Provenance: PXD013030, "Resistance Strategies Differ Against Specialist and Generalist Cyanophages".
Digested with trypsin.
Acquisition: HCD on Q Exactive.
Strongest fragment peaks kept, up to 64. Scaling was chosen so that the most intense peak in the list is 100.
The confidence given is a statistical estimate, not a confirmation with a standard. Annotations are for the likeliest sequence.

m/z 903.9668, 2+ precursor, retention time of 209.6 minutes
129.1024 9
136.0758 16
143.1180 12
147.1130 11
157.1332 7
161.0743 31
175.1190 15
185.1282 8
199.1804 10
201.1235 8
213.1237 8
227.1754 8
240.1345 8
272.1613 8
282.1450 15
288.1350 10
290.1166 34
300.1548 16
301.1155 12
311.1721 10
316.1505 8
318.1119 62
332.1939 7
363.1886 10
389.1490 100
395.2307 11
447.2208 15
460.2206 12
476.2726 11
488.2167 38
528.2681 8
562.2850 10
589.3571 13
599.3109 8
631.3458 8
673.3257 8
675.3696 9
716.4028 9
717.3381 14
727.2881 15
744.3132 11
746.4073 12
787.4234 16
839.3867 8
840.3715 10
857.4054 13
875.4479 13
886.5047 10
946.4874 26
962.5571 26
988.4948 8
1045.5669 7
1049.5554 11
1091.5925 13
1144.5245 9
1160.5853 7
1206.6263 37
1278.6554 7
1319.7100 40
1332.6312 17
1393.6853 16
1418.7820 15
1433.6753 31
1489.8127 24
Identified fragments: 389.1490 b3 | 318.1119 b2 | 1319.7100 y11 | 488.2167 b4 | 1206.6263 y10 | 290.1166 a2 | 161.0743 a1 | 962.5571 y8 | 1489.8127 y13 | 300.1548 int EAV | 136.0758 Imm-Y | 1418.7820 y12 | 282.1450 int EAV-H2O | 1091.5925 y9 | 589.3571 y5 | 460.2206 a4 | 476.2726 y4 | 147.1130 y1 | 363.1886 y3 | 199.1804 int IL-CO | 129.1024 y1-H2O | 227.1754 int IL
Candidate sequences:
1. (+57.02)-MEAVLDEPYILLTDK | 60%
2. ME(+57.02)AVLDEPYILLTDK | 10%
3. anything else | 30%
The peaks do not settle the modification site.
Neutral mass: 1805.919 Da